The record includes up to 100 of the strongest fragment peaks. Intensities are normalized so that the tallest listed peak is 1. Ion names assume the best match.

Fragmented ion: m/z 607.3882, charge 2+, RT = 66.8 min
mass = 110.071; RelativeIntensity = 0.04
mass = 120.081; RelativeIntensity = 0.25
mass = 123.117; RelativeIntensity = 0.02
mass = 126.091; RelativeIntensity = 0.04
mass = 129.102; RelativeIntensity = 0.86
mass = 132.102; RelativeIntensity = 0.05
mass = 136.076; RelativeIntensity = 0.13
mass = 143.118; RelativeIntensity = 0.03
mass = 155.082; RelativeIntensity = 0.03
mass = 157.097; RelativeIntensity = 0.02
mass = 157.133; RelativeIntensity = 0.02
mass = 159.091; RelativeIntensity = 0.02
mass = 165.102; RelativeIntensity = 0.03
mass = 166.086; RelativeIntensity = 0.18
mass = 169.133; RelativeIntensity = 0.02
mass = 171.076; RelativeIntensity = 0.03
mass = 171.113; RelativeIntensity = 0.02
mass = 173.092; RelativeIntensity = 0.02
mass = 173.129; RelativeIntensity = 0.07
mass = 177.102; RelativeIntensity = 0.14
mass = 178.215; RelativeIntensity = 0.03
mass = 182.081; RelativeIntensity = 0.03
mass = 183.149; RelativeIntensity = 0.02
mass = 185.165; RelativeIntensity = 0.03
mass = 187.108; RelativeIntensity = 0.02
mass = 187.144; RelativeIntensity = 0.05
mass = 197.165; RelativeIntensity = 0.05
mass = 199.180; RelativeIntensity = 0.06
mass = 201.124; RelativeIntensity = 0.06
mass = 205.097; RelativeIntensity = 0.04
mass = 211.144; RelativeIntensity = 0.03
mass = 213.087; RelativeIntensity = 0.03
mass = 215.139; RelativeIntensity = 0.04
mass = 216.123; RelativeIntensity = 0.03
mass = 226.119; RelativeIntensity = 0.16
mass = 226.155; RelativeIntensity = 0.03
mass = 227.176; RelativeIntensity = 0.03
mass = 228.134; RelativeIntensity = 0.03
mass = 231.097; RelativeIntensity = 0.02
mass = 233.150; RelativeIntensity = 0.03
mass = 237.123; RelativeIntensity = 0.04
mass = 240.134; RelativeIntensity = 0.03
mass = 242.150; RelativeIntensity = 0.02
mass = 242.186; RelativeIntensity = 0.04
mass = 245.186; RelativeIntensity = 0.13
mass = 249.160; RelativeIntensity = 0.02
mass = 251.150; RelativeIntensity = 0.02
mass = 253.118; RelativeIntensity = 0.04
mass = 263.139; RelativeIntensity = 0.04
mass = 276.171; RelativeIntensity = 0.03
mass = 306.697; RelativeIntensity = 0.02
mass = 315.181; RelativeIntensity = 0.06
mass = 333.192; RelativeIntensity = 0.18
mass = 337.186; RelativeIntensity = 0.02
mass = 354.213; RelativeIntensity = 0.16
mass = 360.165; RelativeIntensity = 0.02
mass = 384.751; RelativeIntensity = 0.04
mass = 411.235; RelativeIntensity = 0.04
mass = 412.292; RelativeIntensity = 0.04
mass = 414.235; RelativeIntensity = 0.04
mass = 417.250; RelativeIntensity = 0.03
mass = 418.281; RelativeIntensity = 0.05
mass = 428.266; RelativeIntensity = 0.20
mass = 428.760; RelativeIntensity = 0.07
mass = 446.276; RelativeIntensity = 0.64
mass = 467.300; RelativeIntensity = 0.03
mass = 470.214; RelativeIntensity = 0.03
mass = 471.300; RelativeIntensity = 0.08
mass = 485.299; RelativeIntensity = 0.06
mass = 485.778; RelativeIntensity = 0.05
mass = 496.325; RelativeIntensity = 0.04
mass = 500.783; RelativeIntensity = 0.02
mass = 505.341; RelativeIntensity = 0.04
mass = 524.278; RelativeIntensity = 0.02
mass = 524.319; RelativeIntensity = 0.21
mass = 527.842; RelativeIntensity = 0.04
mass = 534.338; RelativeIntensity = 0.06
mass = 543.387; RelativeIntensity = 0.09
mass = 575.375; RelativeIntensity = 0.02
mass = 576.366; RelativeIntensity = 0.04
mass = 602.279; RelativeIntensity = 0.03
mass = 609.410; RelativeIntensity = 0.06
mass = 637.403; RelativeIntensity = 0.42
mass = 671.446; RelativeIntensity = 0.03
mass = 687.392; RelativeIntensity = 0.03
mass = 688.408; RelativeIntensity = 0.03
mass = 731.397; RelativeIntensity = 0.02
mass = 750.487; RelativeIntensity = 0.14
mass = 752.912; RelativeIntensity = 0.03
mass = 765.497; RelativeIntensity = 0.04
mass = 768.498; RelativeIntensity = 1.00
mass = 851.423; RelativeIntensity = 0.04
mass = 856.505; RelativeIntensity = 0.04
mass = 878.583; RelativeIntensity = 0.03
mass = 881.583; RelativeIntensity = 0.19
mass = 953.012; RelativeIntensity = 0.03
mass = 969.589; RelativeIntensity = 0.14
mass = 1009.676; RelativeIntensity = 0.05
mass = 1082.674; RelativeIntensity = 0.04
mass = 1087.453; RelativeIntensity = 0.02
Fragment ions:
132.10: y1 +I
245.19: y2 +L
543.39: y5 +KGI
671.45: y6 +Q
768.50: y7 +P
384.75: y7(2+)
881.58: y8 +I
1009.68: y9 +K
505.34: y9(2+)
205.10: b2 +GF
333.19: b3 +K
446.28: b4 +I
856.51: b8
428.76: b8(2+)
969.59: b9 +I
485.30: b9(2+)
1082.67: b10 +L
227.18: y2-18
315.18: b3-18
428.27: b4-18
177.10: a2
418.28: a4
143.12: internal GI-28
171.11: internal GI
183.15: internal IP-28
211.14: internal IP
226.12: internal PQ
242.19: internal KI
276.17: internal FK
354.21: internal PQK
411.24: internal PQKG
412.29: internal KGIL
467.30: internal KIPQ
524.32: internal PQKGI
637.40: internal PQKGIL
120.08: F immonium
Best candidate: GFKIPQKGILI, confident
Mods: none
Calculated monoisotopic mass: 1212.7594 Da
Error: +2.0 ppm
Share of listed intensity explained: 59%
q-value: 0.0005
Protein match: Carbamoyl-phosphate synthase [ammonia], mitochondrial (CPS1, P31327)
Position in protein: 1354-1364
Order not fixed by the main ion series: G1-F2, K7-G8

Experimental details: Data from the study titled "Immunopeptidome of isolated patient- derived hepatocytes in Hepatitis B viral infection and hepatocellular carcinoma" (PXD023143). In terms of species, the sample is from Homo sapiens. HLA-I immunoprecipitation from isolated hepatocytes; peptides eluted with 0.15% TFA, 10 kDa filtered, C18/HLB desalted; nanoLC (50 cm C18, 2 h gradient) on Orbitrap Fusion Lumos, positive mode, DDA with HCD fragmentation. Keep in mind that nobody digested this sample with a protease before measuring it. Mass spectrometer Orbitrap Fusion Lumos, fragmentation HCD.